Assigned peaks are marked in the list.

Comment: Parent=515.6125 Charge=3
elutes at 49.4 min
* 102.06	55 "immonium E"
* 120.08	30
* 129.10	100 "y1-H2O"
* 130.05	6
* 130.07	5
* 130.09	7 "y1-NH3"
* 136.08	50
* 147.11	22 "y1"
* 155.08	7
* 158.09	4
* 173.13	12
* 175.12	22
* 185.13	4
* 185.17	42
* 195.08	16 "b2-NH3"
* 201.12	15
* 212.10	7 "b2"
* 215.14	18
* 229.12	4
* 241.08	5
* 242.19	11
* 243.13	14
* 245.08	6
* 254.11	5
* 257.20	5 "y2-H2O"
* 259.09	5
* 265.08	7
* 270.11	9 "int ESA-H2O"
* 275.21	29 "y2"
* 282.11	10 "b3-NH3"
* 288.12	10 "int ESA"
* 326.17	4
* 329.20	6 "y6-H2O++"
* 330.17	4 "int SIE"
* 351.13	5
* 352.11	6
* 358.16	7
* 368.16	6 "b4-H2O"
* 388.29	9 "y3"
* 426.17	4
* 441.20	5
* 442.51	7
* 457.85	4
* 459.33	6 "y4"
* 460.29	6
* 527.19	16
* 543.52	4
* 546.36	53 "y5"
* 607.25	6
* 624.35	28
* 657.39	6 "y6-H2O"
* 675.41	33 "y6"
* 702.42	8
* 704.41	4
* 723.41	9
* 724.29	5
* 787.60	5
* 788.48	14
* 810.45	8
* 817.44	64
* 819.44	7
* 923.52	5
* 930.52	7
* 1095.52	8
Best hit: NPSSIEELESAIKK
Match probability: 99%
Modified residues: none
Formula: C66H113N17O25
Calculated mass: 1543.8094 Da
Precursor error: +4.1 ppm
Neutral mass: 1543.816 Da
Order not shown by the fragments: N1-P2, S3-L8
Further peaks fit a co-eluting peptide: VLDELTLAR, charge 2, m/z 515.30; its peaks: y1 (175.12), y4 (460.29), y6 (702.42), y7 (817.44), y8 (930.52)

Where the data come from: Sample conditions: material: cell pellet. The protease here was trypsin. Which instrument? Q Exactive.